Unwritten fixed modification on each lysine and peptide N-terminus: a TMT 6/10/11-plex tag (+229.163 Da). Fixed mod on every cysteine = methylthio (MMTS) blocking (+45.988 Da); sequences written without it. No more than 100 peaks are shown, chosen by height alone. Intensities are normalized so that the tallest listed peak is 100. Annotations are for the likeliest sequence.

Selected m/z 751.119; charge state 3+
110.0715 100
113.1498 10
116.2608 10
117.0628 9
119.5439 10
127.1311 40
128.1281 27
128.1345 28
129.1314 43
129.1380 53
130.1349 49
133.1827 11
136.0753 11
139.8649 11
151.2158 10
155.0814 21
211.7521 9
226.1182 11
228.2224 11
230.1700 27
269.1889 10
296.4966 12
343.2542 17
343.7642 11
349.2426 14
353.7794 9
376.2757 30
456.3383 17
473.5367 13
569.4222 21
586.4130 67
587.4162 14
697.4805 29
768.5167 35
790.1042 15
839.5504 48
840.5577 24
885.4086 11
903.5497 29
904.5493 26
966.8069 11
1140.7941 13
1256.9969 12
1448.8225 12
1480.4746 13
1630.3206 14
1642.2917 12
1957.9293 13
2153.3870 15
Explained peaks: y1 +K = 376.2757, y3 +PL = 586.4130, y6 +PGY = 903.5497, b1 +L = 343.2542, b2 +L = 456.3383, b3 +L = 569.4222, b4 +Q = 697.4805, b5 +A = 768.5167, b6 +A = 839.5504, internal PG = 155.0814, internal PQ = 226.1182, imm. H = 110.0715, imm. Y = 136.0753, intact tag = 230.1700, reporter = 127.1311, reporter = 128.1281, reporter = 128.1345, reporter = 129.1314, reporter = 129.1380, reporter = 130.1349, y3 13C = 587.4162, b6 13C = 840.5577, y6 13C = 904.5493
Suggested sequence: LLLQAAPQFHPGYPLK, 99%
Modifications: only the fixed ones
Explained intensity: 72%
Cleavages seen: 9 of 15
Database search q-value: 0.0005
Source protein: Titin (A0A5F9CAU8)
Species: Oryctolagus cuniculus
Order taken from the database: P7-H10, P11-Y13, P14-L15

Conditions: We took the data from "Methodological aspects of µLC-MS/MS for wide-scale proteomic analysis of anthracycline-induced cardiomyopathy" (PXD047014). The biological material was derived from Oryctolagus cuniculus. The sample: strain: New Zealand White; material: left ventricular myocardium; tmt channels: daunorubicin-treated and saline control, 3 animals each. Enzyme: trypsin. Which instrument and fragmentation? Q Exactive and HCD.